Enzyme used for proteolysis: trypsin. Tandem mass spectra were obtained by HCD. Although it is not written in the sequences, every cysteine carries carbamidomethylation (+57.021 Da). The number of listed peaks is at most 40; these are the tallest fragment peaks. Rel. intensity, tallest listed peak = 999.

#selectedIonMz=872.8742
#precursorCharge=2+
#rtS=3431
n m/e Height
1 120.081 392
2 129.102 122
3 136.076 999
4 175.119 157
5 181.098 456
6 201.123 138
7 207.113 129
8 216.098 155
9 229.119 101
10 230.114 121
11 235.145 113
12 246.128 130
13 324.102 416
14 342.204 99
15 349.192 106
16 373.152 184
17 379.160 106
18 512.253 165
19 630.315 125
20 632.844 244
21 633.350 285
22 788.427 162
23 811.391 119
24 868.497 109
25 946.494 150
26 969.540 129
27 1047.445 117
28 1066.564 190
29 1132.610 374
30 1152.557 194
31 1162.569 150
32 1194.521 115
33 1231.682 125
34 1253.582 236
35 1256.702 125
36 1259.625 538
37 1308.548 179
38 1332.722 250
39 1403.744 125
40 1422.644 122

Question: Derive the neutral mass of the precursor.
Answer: 1743.734 Da, from (m/z − 1.00728) × 2.

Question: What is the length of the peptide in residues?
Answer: Residues: 13.

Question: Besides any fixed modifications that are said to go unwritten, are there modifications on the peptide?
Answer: Modifications to report: none.

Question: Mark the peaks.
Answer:
349.192  y3 +AMK
512.253  y4 +Y
1047.445  y8
1194.521  y9 +F
1308.548  y10 +N
324.102  b2 +YC
129.102  y1-H2O
120.081  immonium F
136.076  immonium Y

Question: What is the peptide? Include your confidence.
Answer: {"YCINFNEYEYAMK": "99%"}

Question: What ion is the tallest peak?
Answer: m/z: 136.076 | Ion: immonium Y | Description: the immonium ion of tyrosine

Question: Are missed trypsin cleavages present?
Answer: No missed sites.